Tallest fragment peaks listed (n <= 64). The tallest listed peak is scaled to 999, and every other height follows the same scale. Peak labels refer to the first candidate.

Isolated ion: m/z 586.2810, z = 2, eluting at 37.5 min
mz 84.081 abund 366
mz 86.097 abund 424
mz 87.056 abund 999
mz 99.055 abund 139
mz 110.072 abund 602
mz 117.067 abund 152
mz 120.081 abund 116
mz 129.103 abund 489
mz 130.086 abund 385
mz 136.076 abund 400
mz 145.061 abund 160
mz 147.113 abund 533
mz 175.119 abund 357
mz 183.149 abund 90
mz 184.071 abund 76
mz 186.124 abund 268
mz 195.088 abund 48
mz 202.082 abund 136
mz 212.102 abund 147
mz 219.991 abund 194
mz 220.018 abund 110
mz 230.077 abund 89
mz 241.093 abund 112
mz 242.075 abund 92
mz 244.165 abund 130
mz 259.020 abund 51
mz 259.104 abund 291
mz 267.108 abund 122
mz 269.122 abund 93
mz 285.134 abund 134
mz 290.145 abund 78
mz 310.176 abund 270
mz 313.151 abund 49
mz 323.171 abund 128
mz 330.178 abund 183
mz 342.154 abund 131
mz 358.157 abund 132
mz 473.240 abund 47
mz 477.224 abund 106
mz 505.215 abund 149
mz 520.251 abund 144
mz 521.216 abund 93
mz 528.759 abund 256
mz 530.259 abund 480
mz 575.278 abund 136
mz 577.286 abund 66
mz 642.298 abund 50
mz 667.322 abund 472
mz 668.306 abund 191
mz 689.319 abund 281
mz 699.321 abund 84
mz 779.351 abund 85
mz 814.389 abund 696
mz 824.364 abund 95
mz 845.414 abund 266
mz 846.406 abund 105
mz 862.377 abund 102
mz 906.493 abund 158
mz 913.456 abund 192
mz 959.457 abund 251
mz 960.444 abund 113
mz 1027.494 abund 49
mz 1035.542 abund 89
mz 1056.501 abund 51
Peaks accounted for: 147.11 y1, 310.18 y2, 473.24 y3, 530.26 y4, 667.32 y5, 814.39 y6, 913.46 y7, 1027.49 y8, 145.06 b2, 259.10 b3, 642.30 b6, 699.32 b7, 862.38 b8, 129.10 y1-H2O, 130.09 y1-NH3, 241.09 b3-H2O, 242.08 b3-NH3, 117.07 a2, 184.07 internal SN-H2O, 195.09 internal HG, 202.08 internal SN, 285.13 internal FH, 342.15 internal FHG, 521.22 internal HGYY, 84.08 imm(K-NH3), 87.06 imm(N), 110.07 imm(H), 120.08 imm(F), 136.08 imm(Y)
Rank 1: GSNVFHGYYK
Match probability: 0.99
Modified residues: none
Elemental formula: C55H74N14O15
Calculated monoisotopic mass: 1170.5458 Da
Precursor error: +1.4 ppm
Intensity explained: 59%
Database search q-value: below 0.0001

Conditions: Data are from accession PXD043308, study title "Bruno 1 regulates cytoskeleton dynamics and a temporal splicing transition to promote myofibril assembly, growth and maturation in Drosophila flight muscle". The origin of the sample is Drosophila melanogaster. The sample: material: flight muscle. Proteolysis: trypsin. The peptide ions were fragmented by HCD; the mass spectrometer was Q Exactive HF.